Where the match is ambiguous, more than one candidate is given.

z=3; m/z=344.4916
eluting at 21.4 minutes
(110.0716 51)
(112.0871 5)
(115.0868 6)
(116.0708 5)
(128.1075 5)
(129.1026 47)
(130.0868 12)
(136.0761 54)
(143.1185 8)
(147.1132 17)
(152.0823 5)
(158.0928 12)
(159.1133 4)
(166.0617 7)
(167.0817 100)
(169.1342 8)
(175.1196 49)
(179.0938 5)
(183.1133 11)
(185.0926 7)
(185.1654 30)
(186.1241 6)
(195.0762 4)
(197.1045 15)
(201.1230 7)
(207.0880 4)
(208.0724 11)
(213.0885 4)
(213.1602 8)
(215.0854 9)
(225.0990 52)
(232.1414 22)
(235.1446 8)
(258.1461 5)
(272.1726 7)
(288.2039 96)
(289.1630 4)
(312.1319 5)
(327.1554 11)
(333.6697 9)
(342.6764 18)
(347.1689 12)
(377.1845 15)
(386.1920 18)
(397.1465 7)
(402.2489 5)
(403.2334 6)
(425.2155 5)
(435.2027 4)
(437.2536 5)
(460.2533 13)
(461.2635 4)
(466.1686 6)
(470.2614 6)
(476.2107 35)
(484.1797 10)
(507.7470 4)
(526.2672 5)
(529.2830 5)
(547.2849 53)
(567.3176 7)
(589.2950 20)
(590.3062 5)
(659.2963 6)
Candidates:
1. EMSHSGDLR: 99%
Mods: none
Calculated mass: 1030.4502 Da
Precursor error: +2.7 ppm
Intensity explained: 36%
Backbone bonds with an ion: 7 of 8
Species: Bombyx mori
Stretches of unproven order: E1-M2
Fragment ions:
110.07	imm(H)
112.09	imm(R-NH3)
158.09	y1-NH3
175.12	y1
288.20	y2
312.13	int. SHS
333.67	y6-H2O++
342.68	y6++
377.18	y7-H2O++
386.19	y7++
397.15	int. HSGD
403.23	y3
460.25	y4
547.28	y5

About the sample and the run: The sample was sourced from Bombyx mori. Sample conditions: material: whole animal; time: pupa, day 3 post-pupation; stage: pupa. Protease: trypsin. Spectra were acquired by HCD fragmentation; the instrument was Orbitrap Exploris 480.